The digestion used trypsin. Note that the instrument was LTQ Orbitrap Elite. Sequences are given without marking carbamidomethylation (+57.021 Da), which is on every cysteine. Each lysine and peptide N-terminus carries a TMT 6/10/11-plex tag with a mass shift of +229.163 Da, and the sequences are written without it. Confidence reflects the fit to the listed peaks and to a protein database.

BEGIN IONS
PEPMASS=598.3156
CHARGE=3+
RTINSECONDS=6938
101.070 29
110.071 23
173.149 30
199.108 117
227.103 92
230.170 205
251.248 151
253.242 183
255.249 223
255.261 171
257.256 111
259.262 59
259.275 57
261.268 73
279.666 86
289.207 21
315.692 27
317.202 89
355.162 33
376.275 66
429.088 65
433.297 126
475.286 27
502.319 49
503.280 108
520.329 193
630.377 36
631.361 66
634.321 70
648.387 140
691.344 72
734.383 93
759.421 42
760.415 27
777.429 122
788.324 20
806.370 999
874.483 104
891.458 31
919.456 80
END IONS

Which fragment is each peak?
101.070 -> imm. Q; 199.108 -> internal PE-CO; 227.103 -> internal PE; 230.170 -> intact tag; 289.207 -> a1; 315.692 -> y4-H2O++; 317.202 -> b1; 355.162 -> internal PEQ; 376.275 -> y1; 433.297 -> y2; 475.286 -> a2; 502.319 -> y3-H2O; 503.280 -> b2; 520.329 -> y3; 630.377 -> y4-H2O; 631.361 -> y4-NH3; 634.321 -> b3; 648.387 -> y4; 691.344 -> b4; 759.421 -> y5-H2O; 777.429 -> y5; 806.370 -> b5; 874.483 -> y6; 891.458 -> a6; 919.456 -> b6

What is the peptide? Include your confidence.
SWMGDIPEQSGK (prob. 99%)